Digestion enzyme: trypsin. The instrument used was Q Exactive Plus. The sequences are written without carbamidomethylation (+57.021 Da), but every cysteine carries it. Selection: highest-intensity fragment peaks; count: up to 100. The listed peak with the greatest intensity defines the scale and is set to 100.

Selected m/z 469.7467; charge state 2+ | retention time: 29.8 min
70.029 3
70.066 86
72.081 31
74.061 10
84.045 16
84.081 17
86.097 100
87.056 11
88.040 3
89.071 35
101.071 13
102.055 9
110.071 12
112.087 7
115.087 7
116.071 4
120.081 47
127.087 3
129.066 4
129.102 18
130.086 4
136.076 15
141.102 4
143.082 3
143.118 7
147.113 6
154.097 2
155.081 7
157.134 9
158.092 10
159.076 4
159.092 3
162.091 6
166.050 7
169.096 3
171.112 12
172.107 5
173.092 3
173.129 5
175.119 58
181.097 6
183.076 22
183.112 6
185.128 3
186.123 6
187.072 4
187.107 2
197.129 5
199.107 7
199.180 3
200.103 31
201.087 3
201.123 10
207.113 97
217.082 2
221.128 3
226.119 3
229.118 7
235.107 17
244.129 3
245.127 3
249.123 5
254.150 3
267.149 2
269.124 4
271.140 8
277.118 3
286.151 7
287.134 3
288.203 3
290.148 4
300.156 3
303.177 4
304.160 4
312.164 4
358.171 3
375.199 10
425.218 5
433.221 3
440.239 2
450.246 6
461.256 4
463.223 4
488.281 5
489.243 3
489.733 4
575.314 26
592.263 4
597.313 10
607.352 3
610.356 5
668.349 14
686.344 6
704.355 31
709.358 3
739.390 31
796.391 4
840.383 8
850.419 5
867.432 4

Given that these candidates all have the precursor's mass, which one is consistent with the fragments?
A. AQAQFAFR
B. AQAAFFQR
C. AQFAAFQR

B, namely AQAAFFQR. Ion types: b and y; matched: 6 for A, 9 for B and 7 for C.

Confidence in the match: confident
Labelled peaks: y1 (175.119), y2 (303.177), y3 (450.246), y4 (597.313), y5 (668.349), y6 (739.390), b2 (200.103), b3 (271.140), b5 (489.243), y1-NH3 (158.092), y2-NH3 (286.151), y3-NH3 (433.221), y7-NH3 (850.419), b2-NH3 (183.076), a2 (172.107), internal AAF (290.148), Q-NH3 immonium (84.045), Q immonium (101.071), R-NH3 immonium (112.087), F immonium (120.081)